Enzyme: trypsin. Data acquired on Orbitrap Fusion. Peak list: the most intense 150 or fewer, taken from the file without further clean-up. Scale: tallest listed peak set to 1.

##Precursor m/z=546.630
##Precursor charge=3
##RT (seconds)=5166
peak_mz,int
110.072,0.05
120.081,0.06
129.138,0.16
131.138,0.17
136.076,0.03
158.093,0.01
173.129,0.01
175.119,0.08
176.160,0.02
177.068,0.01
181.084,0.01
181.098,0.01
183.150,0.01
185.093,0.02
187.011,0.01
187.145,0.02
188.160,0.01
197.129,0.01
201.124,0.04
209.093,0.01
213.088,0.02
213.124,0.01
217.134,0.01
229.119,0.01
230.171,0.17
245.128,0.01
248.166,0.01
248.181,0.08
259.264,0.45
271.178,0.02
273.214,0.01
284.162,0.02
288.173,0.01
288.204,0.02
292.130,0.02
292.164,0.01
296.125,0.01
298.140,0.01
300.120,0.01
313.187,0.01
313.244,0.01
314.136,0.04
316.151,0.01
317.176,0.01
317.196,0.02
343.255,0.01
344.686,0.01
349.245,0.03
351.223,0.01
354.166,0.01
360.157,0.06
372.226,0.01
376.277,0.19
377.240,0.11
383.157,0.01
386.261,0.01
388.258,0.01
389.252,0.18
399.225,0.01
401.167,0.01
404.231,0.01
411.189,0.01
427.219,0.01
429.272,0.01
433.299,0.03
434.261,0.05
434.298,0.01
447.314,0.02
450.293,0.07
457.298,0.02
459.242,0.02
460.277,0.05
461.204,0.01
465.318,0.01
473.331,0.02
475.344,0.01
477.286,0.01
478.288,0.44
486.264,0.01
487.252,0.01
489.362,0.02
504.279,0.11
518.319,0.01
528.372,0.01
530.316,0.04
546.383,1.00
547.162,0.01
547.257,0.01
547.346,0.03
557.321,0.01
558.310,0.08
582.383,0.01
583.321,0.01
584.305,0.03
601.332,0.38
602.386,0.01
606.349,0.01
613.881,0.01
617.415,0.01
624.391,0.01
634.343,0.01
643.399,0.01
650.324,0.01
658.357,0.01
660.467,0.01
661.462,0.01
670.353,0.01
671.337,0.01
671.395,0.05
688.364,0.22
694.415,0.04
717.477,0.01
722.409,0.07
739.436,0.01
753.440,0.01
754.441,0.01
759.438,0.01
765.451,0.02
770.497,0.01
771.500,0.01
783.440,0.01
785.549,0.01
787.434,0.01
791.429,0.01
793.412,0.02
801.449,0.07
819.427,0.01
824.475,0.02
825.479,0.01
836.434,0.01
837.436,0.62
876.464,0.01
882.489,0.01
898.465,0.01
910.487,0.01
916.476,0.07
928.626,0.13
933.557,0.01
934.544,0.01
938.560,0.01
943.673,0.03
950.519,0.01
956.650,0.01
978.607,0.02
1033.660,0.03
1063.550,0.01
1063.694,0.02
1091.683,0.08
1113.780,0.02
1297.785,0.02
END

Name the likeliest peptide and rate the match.
[TMT6plex]-FTPFDISPDTLR
Match confidence: 99%

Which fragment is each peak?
{"837.436": "b5", "478.288": "b2", "601.332": "y5", "688.364": "y6", "389.252": "y3", "131.138": "reporter", "230.171": "cleaved tag", "129.138": "reporter", "377.240": "b1", "504.279": "y4", "175.119": "y1", "801.449": "y7", "916.476": "y8", "722.409": "b4", "450.293": "a2", "360.157": "int. PFD", "120.081": "Imm-F", "460.277": "b2-H2O", "201.124": "int. IS", "694.415": "a4", "314.136": "int. PDT", "349.245": "a1", "584.305": "y5-NH3", "213.088": "int. PD", "288.204": "y2", "185.093": "int. SP", "271.178": "y2-NH3", "217.134": "int. PF-CO", "296.125": "int. PDT-H2O", "487.252": "y4-NH3", "401.167": "int. SPDT", "158.093": "y1-NH3", "819.427": "b5-H2O", "173.129": "int. IS-CO", "950.519": "b6", "461.204": "int. TPFD", "671.337": "y6-NH3", "486.264": "y4-H2O", "229.119": "int. DI", "670.353": "y6-H2O", "300.120": "int. SPD", "583.321": "y5-H2O", "372.226": "y3-NH3", "344.686": "y6²⁺", "427.219": "int. PDTL", "298.140": "int. DIS-H2O", "898.465": "y8-H2O", "245.128": "int. PF", "783.440": "y7-H2O", "316.151": "int. DIS", "292.164": "y5-H2O²⁺", "1063.550": "y9"}

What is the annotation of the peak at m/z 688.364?
You are looking at y6 at m/z 688.364, which corresponds to the last 6 residues (SPDTLR), charge 1+.